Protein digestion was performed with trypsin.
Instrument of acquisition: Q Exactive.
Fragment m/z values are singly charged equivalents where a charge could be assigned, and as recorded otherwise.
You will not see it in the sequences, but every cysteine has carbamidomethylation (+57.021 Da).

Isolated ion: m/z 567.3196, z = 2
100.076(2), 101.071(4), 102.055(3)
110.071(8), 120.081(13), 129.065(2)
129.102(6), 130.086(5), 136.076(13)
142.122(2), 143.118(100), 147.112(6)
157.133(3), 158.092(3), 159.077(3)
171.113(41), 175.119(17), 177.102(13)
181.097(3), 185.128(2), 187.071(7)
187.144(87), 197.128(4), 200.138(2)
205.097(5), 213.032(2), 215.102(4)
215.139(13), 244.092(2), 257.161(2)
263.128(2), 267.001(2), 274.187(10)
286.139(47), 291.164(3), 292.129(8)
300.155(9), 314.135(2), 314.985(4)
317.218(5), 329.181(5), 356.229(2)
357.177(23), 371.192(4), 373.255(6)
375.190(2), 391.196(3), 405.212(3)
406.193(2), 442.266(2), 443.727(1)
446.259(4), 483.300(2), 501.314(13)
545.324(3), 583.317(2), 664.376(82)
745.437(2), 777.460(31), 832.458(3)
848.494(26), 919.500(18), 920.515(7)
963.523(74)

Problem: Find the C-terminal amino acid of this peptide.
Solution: Arginine, R.

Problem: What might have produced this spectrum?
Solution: AVDAIYQVVR
Match probability: 0.99
Alternatives: none in contention

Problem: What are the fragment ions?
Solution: imm(Q) at 101.071 | imm(Y) at 136.076 | a2+ at 143.118 | int AI-CO at 157.133 | y1-NH3+ at 158.092 | int DA-CO at 159.077 | b2+ at 171.113 | y1+ at 175.119 | int AI at 185.128 | int DA at 187.071 | int VD at 215.102 | y2-NH3+ at 257.161 | y2+ at 274.187 | b3+ at 286.139 | int YQ at 292.129 | int DAI at 300.155 | a4+ at 329.181 | y3-NH3+ at 356.229 | b4+ at 357.177 | y3+ at 373.255 | int YQV at 391.196 | int IYQ at 405.212 | y4-H2O+ at 483.300 | y4+ at 501.314 | y5+ at 664.376 | y6+ at 777.460 | y7+ at 848.494 | y8+ at 963.523

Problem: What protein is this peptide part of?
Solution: Obg-like ATPase 1 (OLA1, A0AAV5QVN8, Saccharomycopsis crataegensis), residues 115 to 124.